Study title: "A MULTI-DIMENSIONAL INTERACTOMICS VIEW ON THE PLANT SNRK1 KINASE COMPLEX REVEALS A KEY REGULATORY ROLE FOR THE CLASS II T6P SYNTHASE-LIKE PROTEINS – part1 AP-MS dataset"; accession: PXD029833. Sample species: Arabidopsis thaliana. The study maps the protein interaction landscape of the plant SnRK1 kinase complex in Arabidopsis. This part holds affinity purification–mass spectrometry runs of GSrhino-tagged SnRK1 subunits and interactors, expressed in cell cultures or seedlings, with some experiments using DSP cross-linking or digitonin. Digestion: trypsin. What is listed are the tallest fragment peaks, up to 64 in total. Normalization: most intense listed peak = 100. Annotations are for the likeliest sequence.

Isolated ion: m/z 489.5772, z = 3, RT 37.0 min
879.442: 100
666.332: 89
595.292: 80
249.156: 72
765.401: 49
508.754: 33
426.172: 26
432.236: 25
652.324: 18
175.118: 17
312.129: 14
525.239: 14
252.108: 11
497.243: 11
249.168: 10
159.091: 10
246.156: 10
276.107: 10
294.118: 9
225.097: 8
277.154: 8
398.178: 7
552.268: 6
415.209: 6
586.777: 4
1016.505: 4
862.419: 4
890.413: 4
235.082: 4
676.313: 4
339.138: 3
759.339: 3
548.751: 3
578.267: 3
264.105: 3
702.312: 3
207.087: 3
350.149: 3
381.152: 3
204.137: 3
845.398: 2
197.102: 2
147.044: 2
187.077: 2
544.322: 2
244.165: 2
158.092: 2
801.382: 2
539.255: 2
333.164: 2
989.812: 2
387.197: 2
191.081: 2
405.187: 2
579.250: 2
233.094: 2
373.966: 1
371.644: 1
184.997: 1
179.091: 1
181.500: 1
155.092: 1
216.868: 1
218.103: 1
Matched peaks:
175.118 y1+
246.156 y2+
432.236 y3+
595.292 y4+
666.332 y5+
765.401 y6+
879.442 y7+
1016.505 y8+
508.754 y8++
552.268 y9++
652.324 y11++
277.154 b2+
702.312 b6+
801.382 b7+
158.092 y1-NH3+
415.209 y3-NH3+
578.267 y4-NH3+
862.419 y7-NH3+
586.777 y10-H2O++
249.156 a2+
197.102 internal SH-CO
207.087 internal SH-H2O
225.097 internal SH
252.108 internal HN
294.118 internal SSH-H2O
312.129 internal SSH
339.138 internal SHN
350.149 internal YW
426.172 internal SSHN
159.091 imm(W)
Candidates: {"YISSHNVAYWAR": "99%"}
Mods: none
Elemental formula: C68H95N19O18
Precursor mass error: -0.3 ppm
Intensity explained: 84%
Bond coverage: 11 of 11
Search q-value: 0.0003
Residues whose order the peaks leave open: none